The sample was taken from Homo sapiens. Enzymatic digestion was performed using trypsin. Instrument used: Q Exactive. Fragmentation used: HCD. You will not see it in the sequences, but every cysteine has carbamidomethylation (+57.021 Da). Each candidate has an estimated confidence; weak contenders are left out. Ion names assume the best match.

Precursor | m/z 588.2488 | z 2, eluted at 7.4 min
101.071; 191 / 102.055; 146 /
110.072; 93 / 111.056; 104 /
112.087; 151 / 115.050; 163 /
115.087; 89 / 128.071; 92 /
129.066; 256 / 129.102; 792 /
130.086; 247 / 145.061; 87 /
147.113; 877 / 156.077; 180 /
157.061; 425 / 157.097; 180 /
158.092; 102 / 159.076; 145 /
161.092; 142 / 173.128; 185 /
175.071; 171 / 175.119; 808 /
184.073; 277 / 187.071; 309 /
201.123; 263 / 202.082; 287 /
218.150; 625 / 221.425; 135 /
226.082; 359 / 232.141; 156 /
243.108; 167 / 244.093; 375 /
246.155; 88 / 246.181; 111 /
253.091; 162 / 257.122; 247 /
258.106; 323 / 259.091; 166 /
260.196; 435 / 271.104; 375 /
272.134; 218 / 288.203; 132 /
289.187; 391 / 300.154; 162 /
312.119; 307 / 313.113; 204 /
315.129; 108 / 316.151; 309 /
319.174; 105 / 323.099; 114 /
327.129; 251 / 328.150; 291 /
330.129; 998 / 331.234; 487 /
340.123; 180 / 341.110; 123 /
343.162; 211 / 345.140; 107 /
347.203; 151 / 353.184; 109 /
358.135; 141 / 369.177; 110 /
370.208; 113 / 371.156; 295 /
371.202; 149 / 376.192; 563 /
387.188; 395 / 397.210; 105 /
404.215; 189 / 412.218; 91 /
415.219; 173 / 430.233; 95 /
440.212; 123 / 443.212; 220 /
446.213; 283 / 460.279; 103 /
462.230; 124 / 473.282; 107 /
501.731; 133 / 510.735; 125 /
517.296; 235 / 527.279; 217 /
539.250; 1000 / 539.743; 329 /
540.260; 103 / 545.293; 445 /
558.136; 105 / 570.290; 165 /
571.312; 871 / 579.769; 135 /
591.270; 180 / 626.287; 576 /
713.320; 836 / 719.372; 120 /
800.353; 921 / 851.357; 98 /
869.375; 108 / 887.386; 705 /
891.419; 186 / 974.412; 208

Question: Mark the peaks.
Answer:
175.12: y1
232.14: y2
319.17: y3
376.19: y4
626.29: y6
713.32: y7
800.35: y8
887.39: y9
974.41: y10
115.05: b2
202.08: b3
158.09: y1-NH3
869.38: y9-H2O
184.07: b3-H2O
271.10: b4-H2O
358.14: b5-H2O
112.09: immonium R-NH3

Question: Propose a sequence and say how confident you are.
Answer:
1. GGSSSSSSYGSGR - confident, 99%

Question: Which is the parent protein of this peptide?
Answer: Heterogeneous nuclear ribonucleoprotein A1 (HNRNPA1, P09651), residues 358 to 370 (other genes whose proteins hold it: 1).

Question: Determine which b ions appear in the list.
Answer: b2 and b3.

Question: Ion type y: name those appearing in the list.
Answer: y1, y2, y3, y4, y6, y7, y8, y9 and y10.

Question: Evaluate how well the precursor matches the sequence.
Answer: m/z (calc) = 588.2498; error = -1.7 ppm.